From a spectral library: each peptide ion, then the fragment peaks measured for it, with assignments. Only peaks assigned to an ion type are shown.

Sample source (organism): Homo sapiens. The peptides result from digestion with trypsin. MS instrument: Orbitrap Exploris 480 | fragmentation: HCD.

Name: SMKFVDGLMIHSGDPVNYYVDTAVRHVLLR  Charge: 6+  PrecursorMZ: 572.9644
120.081=139 "imm F"
136.076=999 "imm Y"
175.119=158 "y1"
191.085=82 "a2"
250.119=119 "internal NY-CO"
278.114=42 "internal NY"
397.147=72 "internal HSGD"
476.231=30 "b4-H2O"
482.313=41 "y8^2+"
482.815=41 "y8^2+ isotope"
490.263=30 "internal KFVD"
494.244=72 "b4"
532.838=338 "y9^2+"
581.842=41 "y10-NH3^2+"
590.351=438 "y10^2+"
593.309=43 "b5"
637.413=34 "y5"
639.885=604 "y11^2+"
708.339=39 "b6"
721.418=359 "y12^2+"
750.850=45 "b14-H2O^2+"
759.858=280 "b14^2+"
765.364=39 "b7"
802.948=110 "y13^2+"
851.455=34 "y14-NH3^2+"
857.920=32 "b16^2+"
859.971=122 "y14^2+"
P(correct): 0.99

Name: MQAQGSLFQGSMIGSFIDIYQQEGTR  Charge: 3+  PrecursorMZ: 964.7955
120.081=999 "imm F"
136.076=864 "imm Y"
143.118=116 "internal IG-CO"
171.113=137 "internal IG"
175.118=341 "y1"
200.104=188 "internal QA"
201.123=164 "internal SL"
260.107=119 "b2"
292.129=262 "internal YQ"
331.146=119 "b3"
333.189=239 "y3"
389.183=120 "internal GSMI"
590.290=182 "y5"
716.329=124 "b7"
718.350=238 "y6"
845.403=116 "b8-H2O"
881.407=623 "y7"
994.492=360 "y8"
1109.520=697 "y9"
1117.513=170 "b11-H2O"
1135.510=123 "b11"
1222.599=422 "y10"
1369.668=137 "y11"
1456.687=128 "y12"
1513.733=404 "y13"
P(correct): 0.99